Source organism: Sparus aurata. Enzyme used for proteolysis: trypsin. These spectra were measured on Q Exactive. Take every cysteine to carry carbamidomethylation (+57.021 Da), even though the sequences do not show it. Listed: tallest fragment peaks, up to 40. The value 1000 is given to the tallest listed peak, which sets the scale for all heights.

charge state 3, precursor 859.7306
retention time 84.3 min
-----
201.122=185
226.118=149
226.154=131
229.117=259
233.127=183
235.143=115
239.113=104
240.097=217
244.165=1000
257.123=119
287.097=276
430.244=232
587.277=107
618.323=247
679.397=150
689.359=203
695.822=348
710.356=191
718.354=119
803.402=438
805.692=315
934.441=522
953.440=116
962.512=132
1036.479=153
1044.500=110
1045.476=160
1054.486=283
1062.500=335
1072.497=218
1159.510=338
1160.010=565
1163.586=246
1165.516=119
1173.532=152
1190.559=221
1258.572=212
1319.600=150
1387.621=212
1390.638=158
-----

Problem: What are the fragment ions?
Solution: 244.17 y2 | 934.44 y8 | 803.40 y7 | 1062.50 y9 | 1054.49 b11-H2O | 618.32 y5 | 430.24 y3 | 1190.56 y10 | 1072.50 b11 | 1387.62 b13 | 1258.57 b12 | 689.36 y6 | 710.36 b7 | 1045.48 y9-NH3 | 1173.53 y10-NH3 | 1319.60 y11 | 226.15 y2-H2O | 257.12 QQ internal | 953.44 b10-H2O | 1044.50 a11

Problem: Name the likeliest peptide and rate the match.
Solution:
1. TTGGR[Deamidated]HVSSSTWEQQMNASTWPK (0.90)

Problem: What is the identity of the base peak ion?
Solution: m/z 244.165 is due to y2, that is, the last 2 residues (PK), charge 1+.

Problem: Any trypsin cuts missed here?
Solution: Missed cleavages: none.

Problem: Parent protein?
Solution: Plakophilin 1 (PKP1, A0A671YI06), residues 111 to 133.